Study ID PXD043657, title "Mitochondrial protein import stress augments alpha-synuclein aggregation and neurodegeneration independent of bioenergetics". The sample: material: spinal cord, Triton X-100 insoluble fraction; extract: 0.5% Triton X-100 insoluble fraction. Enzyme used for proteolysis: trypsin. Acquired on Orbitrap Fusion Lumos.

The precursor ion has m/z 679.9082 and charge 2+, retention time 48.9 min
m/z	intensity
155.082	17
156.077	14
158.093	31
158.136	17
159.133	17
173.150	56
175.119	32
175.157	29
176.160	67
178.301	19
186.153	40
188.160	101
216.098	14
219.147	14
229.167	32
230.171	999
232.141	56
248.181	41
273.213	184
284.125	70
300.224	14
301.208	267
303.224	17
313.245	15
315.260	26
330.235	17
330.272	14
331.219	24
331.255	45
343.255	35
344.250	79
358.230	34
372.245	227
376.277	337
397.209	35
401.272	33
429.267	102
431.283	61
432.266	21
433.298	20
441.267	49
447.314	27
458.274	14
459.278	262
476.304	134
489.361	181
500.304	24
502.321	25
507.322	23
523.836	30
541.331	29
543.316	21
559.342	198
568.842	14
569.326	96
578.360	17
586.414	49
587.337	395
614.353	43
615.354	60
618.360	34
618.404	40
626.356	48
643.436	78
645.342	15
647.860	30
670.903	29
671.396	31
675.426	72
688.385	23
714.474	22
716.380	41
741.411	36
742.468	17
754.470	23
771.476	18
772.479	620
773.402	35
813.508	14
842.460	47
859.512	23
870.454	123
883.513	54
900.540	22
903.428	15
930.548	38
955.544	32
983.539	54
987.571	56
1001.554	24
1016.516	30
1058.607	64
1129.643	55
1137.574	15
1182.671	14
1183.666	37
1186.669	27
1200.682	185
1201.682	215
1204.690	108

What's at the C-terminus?
The residue is lysine (K).

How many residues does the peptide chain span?
The peptide has 9 residues.

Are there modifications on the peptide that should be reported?
Affirmative: a TMT 6/10/11-plex tag on the N-terminus and a TMT 6/10/11-plex tag on K9.

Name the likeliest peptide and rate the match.
1) [TMT6plex]-AASQPGELK[TMT6plex], probability 0.99

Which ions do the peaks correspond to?
230.171: tag ion
772.479: y5
587.337: b4
376.277: y1
301.208: b1
459.278: b3
372.245: b2
559.342: a4
273.213: a1
489.361: y2
870.454: b7
569.326: b4-H2O
344.250: a2
675.426: y4
284.125: int PGE
1058.607: y8
431.283: a3
987.571: y7
883.513: y6-NH3
983.539: b8
441.267: b3-H2O
842.460: a7
618.404: y3
741.411: b6
397.209: int PGEL
955.544: a8
671.396: precursor-NH3^2
670.903: precursor-H2O^2
754.470: y5-H2O
900.540: y6
155.082: int PG
216.098: int SQ
Likely also present: [TMT6plex]-IITGGAAAQDGR, charge 2, m/z 679.89; its peaks: y1 175.119, y2 232.141, b6 742.468, b7 813.508, y10 903.428, y11 1016.516